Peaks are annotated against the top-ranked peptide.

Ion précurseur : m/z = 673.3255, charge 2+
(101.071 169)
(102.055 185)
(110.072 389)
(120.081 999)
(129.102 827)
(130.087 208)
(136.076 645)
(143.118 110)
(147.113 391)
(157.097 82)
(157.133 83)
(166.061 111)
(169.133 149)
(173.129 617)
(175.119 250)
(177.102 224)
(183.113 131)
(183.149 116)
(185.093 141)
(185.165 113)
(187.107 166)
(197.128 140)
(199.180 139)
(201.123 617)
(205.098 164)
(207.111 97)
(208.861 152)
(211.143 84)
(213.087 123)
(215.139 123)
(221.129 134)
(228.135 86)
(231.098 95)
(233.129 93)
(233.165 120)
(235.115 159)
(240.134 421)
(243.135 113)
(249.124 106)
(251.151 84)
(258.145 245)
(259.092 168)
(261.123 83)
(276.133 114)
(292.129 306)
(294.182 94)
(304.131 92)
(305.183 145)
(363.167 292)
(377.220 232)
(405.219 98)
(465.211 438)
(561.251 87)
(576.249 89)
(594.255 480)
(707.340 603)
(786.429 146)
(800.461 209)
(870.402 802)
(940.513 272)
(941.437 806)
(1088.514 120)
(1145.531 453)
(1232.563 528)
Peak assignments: y1 +K (147.113) | y3 +SA (305.183) | y4 +C(cam) (465.211) | y5 +E (594.255) | y6 +L (707.340) | y7 +Y (870.402) | y8 +A (941.437) | y9 +F (1088.514) | y10 +G (1145.531) | y11 +S (1232.563) | b2 +IS (201.123) | b3 +G (258.145) | b4 +F (405.219) | y1-H2O (129.102) | y1-NH3 (130.087) | y5-H2O (576.249) | b2-H2O (183.113) | b3-H2O (240.134) | a2 (173.129) | a4 (377.220) | internal-GF-CO (177.102) | internal-GF (205.098) | internal-LE-CO (215.139) | internal-LE (243.135) | internal-GFA (276.133) | internal-SGF (292.129) | internal-SGFA (363.167) | immonium E (102.055) | immonium F (120.081) | immonium Y (136.076)
Hits:
  ISGFAYLEC(cam)SAK - 99%
Elemental formula: C60H92N14O19S; Calculated mass: 1344.6384 Da; Mass error: -1.4 ppm; Matched intensity: 71%; Bonds covered: 10 of 11; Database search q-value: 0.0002; Observed mass: 1344.636 Da; Stretches of unproven order: S10-A11

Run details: Sample source (organism): Pocillopora acuta. The sample: material: whole larvae (pool of 10); time: stage 4 settler. Enzyme: trypsin. MS2 spectra: HCD, acquired on Q Exactive HF.